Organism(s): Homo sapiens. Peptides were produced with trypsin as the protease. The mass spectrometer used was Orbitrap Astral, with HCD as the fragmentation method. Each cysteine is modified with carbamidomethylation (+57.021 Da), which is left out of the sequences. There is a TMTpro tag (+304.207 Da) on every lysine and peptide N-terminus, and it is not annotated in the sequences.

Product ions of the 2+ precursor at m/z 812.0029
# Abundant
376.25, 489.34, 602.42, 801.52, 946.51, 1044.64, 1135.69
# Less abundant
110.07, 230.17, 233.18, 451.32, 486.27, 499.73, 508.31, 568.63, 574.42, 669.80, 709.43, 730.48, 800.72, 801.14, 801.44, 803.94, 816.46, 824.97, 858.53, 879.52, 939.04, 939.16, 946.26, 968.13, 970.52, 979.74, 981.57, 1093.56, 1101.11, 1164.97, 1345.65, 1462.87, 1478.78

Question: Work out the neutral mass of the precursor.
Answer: Take the m/z, subtract 1.00728, multiply what remains by 2, and you get 1621.991 Da.

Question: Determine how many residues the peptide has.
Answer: 9 residues in total.

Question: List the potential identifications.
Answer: ALLQALEEK
Probability: 98%
Other candidates: none found

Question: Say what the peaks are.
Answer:
376.25	b1
451.32	y1
489.34	b2
574.42	a3
602.42	b3
730.48	b4
801.52	b5

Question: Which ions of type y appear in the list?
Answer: y1.